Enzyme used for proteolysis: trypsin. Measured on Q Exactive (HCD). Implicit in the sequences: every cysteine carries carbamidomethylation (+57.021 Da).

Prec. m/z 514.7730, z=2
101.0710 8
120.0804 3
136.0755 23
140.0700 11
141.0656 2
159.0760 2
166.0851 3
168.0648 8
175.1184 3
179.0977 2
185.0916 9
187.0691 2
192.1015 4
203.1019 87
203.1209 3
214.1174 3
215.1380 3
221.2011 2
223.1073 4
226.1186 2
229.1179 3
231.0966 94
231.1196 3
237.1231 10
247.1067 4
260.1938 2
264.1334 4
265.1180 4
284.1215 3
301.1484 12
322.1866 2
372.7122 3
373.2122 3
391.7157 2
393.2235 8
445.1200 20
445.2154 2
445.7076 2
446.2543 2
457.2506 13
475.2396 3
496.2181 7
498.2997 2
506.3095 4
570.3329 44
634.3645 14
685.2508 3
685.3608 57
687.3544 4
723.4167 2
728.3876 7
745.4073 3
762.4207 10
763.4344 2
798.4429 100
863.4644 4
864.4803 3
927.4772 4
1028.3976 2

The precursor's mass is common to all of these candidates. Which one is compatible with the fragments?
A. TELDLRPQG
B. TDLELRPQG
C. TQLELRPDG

TELDLRPQG (A). b and y ion matches: 8 for A, 5 for B and 1 for C.

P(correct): 0.99
Interpreted peaks: imm(Q) (101.0710); y2-NH3 (187.0691); a2 (203.1019); internal-PQ (226.1186); internal-LD (229.1179); b2 (231.0966); y3-NH3 (284.1215); y3 (301.1484); y4 (457.2506); internal-LDLR (498.2997); y5 (570.3329); y6 (685.3608); b6 (728.3876); y7 (798.4429); y8 (927.4772)